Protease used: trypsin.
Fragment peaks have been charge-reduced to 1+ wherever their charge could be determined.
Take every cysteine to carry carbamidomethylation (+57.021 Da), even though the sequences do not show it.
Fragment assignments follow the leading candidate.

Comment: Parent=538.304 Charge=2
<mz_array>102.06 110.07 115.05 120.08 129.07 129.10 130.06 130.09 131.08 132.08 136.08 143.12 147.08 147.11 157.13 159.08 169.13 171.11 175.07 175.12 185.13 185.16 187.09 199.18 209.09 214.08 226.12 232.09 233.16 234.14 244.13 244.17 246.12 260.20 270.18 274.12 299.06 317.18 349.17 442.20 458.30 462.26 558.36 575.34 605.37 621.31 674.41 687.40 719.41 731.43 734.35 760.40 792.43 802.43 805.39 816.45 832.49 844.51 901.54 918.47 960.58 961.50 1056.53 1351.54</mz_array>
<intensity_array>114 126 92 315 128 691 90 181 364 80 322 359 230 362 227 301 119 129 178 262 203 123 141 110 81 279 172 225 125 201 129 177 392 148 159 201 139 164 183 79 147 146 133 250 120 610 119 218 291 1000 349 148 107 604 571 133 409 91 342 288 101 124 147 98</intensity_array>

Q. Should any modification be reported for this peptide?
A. None to report.

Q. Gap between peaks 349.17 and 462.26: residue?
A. That is a gap of 113.09, so it matches leucine or isoleucine (L/I) (residue mass 113.08).

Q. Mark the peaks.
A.
ion	m/z
y1-H2O+	129.10
y1-NH3+	130.09
a2+	147.08
y1+	147.11
b2+	175.07
b3-H2O+	214.08
b3+	232.09
y2+	234.14
internal-IGV	270.18
y3+	349.17
y4+	462.26
y5+	575.34
y6+	674.41
y7+	731.43
y8+	844.51
y9+	901.54

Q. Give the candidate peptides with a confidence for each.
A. SSGIGVLIDSK
Confidence: 0.99